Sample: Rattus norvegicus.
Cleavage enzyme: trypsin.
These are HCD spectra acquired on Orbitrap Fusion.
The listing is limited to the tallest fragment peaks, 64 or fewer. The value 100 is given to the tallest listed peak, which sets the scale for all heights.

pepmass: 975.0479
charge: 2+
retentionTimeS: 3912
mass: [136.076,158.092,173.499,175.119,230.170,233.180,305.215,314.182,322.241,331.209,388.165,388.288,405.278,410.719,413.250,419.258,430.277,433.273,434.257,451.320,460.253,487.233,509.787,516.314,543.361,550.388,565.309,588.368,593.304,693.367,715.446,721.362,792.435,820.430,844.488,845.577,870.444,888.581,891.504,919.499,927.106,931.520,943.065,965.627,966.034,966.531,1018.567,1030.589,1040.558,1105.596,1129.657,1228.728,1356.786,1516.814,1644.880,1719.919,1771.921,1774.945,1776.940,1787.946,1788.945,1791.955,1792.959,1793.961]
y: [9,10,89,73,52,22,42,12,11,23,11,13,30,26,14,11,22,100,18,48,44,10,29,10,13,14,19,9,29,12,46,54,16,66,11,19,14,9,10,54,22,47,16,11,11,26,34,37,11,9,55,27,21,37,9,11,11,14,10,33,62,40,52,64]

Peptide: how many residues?
It has 15 residues.

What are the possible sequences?
1) [TMTpro]-QC[Carbamidomethyl]QVVVSEATIVGVR [firm]

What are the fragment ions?
158.092 -> y1-NH3, 175.119 -> y1, 305.215 -> cleaved tag, 314.182 -> y3-NH3, 331.209 -> y3, 388.165 -> int C[Carbamidomethyl]QV, 405.278 -> a1, 413.250 -> y4-NH3, 430.277 -> y4, 433.273 -> b1, 487.233 -> int C[Carbamidomethyl]QVV, 543.361 -> y5, 565.309 -> a2, 593.304 -> b2, 693.367 -> a3, 715.446 -> y7, 721.362 -> b3, 792.435 -> a4, 820.430 -> b4, 844.488 -> y8, 891.504 -> a5, 919.499 -> b5, 931.520 -> y9, 966.034 -> precursor-H2O 2+, 966.531 -> precursor-NH3 2+, 1018.567 -> b6, 1030.589 -> y10, 1105.596 -> b7, 1129.657 -> y11, 1228.728 -> y12, 1356.786 -> y13, 1516.814 -> y14

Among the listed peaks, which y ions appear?
y1, y3, y4, y5, y7, y8, y9, y10, y11, y12, y13 and y14.

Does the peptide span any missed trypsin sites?
No missed sites.